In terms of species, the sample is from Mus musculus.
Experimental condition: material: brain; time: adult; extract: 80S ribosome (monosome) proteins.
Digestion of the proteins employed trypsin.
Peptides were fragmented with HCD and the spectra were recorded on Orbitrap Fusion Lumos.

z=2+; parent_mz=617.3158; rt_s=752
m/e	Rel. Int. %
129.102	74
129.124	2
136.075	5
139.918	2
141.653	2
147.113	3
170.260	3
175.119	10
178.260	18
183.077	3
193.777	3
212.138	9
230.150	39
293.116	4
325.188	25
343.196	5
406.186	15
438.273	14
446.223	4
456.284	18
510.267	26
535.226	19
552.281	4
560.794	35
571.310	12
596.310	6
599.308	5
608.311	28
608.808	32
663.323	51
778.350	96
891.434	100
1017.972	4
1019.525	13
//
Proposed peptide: (+42.01)-ATKIDKEAC(+57.02)R [very high, 99%]
Mods: acetylation on the N-terminus and carbamidomethylation on C9
Elemental formula: C50H88N16O18S
Monoisotopic mass: 1232.6183 Da
Mass error: -1.0 ppm
Matched intensity: 81%
Bonds covered: 8 of 9
Protein: Coactosin-like protein (Cotl1, Q9CQI6)
Residues: 2-11
Taxon: Mus musculus
Precursor neutral mass: 1232.617 Da
Interpreted peaks: 891.434 is y7, 778.350 is y6, 663.323 is y5, 230.150 is internal-TK, 560.794 is y9^2, 608.808 is p-17^2, 608.311 is p-18^2, 510.267 is y8^2, 325.188 is b3-18, 535.226 is y4, 456.284 is b4, 406.186 is y3, 438.273 is b4-18, 1019.525 is y8, 571.310 is b5, 175.119 is y1, 212.138 is internal-TK-18, 343.196 is b3, 446.223 is y7^2, 552.281 is y9-17^2